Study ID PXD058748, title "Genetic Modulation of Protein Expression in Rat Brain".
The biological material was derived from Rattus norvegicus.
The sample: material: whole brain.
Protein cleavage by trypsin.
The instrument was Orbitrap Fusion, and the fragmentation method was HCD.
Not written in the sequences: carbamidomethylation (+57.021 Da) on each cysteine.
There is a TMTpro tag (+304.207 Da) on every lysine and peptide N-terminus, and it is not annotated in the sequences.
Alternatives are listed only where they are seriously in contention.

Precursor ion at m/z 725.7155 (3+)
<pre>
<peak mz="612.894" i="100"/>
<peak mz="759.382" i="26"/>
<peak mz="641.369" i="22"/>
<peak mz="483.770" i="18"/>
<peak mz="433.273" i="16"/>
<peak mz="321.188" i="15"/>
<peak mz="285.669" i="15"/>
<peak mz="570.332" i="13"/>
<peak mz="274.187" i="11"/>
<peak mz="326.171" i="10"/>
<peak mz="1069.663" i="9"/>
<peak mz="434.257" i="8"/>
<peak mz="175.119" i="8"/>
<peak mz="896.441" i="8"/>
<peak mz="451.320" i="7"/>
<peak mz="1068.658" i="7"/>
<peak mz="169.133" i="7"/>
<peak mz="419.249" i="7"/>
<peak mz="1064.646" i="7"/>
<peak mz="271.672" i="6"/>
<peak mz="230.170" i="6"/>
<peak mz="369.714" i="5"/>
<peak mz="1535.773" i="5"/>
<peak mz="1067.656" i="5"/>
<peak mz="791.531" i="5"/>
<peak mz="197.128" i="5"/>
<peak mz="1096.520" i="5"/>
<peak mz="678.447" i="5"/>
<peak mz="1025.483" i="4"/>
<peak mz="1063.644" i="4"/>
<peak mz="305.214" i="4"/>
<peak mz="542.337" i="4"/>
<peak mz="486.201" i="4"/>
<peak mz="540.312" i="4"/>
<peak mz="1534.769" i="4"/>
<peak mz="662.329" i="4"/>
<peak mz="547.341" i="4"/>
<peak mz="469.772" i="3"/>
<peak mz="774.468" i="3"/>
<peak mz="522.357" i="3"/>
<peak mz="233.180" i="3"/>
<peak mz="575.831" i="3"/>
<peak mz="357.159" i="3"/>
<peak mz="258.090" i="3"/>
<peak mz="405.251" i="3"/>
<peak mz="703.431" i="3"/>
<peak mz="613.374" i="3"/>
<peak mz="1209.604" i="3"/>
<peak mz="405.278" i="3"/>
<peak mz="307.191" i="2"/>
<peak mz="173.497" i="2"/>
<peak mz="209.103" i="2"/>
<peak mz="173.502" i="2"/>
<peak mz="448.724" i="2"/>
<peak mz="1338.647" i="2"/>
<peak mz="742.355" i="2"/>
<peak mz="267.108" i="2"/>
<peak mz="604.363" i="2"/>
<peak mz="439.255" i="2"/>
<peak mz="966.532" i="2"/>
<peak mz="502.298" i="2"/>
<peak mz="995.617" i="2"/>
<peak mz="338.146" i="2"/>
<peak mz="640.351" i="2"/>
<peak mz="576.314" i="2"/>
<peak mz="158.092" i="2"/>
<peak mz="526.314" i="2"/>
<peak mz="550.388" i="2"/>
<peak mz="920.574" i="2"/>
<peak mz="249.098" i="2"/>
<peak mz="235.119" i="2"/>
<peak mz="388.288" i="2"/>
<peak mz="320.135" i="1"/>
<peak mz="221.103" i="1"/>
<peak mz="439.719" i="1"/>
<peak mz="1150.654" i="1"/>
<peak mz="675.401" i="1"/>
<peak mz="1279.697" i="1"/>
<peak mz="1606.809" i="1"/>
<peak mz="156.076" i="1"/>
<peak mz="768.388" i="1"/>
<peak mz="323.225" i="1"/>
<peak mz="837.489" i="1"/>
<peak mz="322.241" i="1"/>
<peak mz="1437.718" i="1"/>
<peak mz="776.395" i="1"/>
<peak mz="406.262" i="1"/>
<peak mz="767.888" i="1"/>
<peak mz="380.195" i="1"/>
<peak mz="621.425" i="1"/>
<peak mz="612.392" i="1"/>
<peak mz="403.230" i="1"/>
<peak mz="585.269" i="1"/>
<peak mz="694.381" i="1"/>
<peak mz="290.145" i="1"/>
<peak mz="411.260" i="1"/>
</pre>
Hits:
1. QHAPVEIAEHPCVEVR: very strong, 99%
Formula: C88[13C]7H152N26[15N]2O28S; Error: +0.9 ppm; Explained intensity: 55%; Measured neutral mass: 2174.125 Da
Matched peaks: 158.09 = y1-NH3 | 169.13 = int PV-CO | 175.12 = y1 | 197.13 = int PV | 209.10 = int HA | 235.12 = int HP | 249.10 = int EH-H2O | 258.09 = int PC | 267.11 = int EH | 274.19 = y2 | 285.67 = b2++ | 305.21 = cleaved tag | 320.14 = int AEH-H2O | 321.19 = b3++ | 326.17 = int PVE | 338.15 = int AEH | 357.16 = int PCV | 369.71 = b4++ | 380.20 = y6++ | 403.23 = y3 | 405.28 = a1 | 419.25 = b5++ | 433.27 = b1 | 439.26 = int PVEI | 439.72 = y7-H2O++ | 448.72 = y7++ | 483.77 = b6++ | 486.20 = int PCVE | 502.30 = y4 | 540.31 = b7++ | 542.34 = a2 | 570.33 = b2 | 575.83 = b8++ | 585.27 = int PCVEV | 613.37 = a3 | 640.35 = b9++ | 641.37 = b3 | 662.33 = y5 | 742.36 = y6-NH3 | 759.38 = y6 | 767.89 = y13++ | 768.39 = y13++ M+1 | 837.49 = b5 | 896.44 = y7 | 966.53 = b6 | 1025.48 = y8 | 1096.52 = y9 | 1150.65 = b8 | 1209.60 = y10 | 1279.70 = b9 | 1338.65 = y11 | 1437.72 = y12 | 1534.77 = y13 | 1535.77 = y13 M+1